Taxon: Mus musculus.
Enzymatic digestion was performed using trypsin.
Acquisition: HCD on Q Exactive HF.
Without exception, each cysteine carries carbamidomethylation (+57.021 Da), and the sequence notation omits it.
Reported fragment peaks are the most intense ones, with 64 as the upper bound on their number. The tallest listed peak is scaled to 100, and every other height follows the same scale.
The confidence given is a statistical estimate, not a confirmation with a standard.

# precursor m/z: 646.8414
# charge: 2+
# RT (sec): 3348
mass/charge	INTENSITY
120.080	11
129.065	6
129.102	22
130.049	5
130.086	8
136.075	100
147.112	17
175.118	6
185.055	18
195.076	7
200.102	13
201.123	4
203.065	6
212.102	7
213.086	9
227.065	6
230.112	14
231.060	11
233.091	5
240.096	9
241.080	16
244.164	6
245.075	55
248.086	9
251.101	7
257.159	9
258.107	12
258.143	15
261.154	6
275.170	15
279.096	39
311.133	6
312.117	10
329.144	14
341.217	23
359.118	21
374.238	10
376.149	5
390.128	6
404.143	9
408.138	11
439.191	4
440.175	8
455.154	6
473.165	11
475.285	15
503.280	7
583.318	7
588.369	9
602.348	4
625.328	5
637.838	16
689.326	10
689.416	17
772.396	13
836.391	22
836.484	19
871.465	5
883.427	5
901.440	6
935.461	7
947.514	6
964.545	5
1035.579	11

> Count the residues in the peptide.
Length: 11 residues.

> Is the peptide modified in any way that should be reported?
No modifications to list.

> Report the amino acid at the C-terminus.
Lysine, symbol K.

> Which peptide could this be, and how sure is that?
QEAQFTLTVQK (prob. 0.99)

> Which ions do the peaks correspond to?
imm. F (120.08), y1-H2O (129.10), y1-NH3 (130.09), y1 (147.11), a2 (230.11), b2-H2O (240.10), b2-NH3 (241.08), y2-H2O (257.16), b2 (258.11), y2-NH3 (258.14), y2 (275.17), b3-H2O (311.13), b3-NH3 (312.12), b3 (329.14), y3 (374.24), b4-H2O (439.19), b4-NH3 (440.18), y4 (475.29), y5 (588.37), prec-H2O++ (637.84), y6 (689.42), y7 (836.48), b8-H2O (901.44), y8-NH3 (947.51), y8 (964.55), y9 (1035.58)
Likely interfering peptide: DDQVFSM(ox)NPPK (2+), giving b2 (231.06), y2 (244.16), y3 (341.22), b3 (359.12), y6 (689.33), y7 (836.39), y8 (935.46)